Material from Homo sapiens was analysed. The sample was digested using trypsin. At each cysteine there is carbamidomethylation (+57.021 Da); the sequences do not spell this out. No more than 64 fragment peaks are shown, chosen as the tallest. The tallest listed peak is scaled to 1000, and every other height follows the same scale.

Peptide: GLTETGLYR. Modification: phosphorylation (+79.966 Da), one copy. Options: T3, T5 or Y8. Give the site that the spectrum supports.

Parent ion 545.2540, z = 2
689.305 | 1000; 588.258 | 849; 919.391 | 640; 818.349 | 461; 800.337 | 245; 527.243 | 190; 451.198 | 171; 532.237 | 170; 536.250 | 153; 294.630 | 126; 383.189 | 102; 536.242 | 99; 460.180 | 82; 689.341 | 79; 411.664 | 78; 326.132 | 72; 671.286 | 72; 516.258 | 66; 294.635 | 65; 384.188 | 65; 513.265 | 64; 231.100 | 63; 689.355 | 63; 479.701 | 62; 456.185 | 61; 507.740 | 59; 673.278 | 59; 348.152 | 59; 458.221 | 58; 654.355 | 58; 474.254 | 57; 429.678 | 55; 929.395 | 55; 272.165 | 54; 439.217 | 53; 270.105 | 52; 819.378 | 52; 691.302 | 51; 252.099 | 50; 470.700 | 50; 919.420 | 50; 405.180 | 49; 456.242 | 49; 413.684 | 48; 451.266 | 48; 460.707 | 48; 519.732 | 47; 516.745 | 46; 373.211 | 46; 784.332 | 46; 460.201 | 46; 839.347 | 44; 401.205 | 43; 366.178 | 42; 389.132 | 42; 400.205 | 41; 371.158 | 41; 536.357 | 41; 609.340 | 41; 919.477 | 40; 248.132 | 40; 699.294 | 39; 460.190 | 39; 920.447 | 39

The modification is assigned to Y8: GLTETGLY(ph)R. The modification must be on Y8, not on T5, to fit y4++ at 294.630 and y4 at 588.258. When tested against y4 at 588.258, y5 at 689.305 and y6 at 818.349, the placement at Y8 holds and the placement at T3 does not.

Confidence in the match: 0.99
Assignments:
m/z 231.100: int TE
m/z 272.165: b3
m/z 294.630: y4++
m/z 373.211: a4
m/z 401.205: b4
m/z 451.198: y7-H2O++
m/z 460.201: y7++
m/z 460.707: y7++ isotope
m/z 507.740: y8-H2O++
m/z 516.745: y8++
m/z 536.250: precursor-H2O++
m/z 588.258: y4
m/z 654.355: b7-H2O
m/z 689.305: y5
m/z 800.337: y6-H2O
m/z 818.349: y6
m/z 919.391: y7